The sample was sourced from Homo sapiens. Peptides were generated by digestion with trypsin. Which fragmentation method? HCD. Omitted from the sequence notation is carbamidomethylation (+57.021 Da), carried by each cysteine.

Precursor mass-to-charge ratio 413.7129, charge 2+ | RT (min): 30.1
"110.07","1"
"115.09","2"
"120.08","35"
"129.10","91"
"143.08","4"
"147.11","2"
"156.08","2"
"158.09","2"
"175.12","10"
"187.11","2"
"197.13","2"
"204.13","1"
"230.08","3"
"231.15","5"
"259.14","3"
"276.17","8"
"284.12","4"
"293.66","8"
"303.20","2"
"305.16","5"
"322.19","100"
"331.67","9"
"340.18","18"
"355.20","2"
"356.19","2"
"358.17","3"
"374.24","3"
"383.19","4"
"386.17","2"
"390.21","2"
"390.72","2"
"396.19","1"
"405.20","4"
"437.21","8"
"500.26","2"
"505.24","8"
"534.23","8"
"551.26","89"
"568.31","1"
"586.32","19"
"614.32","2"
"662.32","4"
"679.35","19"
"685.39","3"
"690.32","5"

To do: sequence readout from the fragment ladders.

For the precursor at m/z 413.7129 in charge state 2+, the neutral mass is 825.411 Da.

y ladder, read from the C-terminal end, beginning with water plus a proton (19.018):
y1 175.12: +156.10 = R
y2 322.19: +147.07 = F
y3 437.21: +115.02 = D
y4 551.26: +114.05 = N
y5 679.35: +128.09 = K
From the final y ion to the whole peptide (MH+): 147.07 = F

b ions read from the N-terminal end; the starting point is a proton (1.007):
b2 276.17: +275.16 = a gap that could be F + K
b3 390.21: +114.04 = N
b4 505.24: +115.03 = D
Subtract the last b ion from the whole peptide (MH+, less water): 303.17 = a gap that could be F + R

The peptide matched here is FKNDFR; its mass is calculated as 825.413 Da.

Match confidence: confident, 99%
Annotation:
322.19 → y2
551.26 → y4
120.08 → imm F
679.35 → y5
340.18 → y5^2
175.12 → y1
331.67 → y5-17^2
534.23 → y4-17
437.21 → y3
505.24 → b4
276.17 → b2
305.16 → y2-17
405.20 → p-17^2
662.32 → y5-17
259.14 → b2-17
358.17 → int KND
230.08 → int ND
158.09 → y1-17
390.21 → b3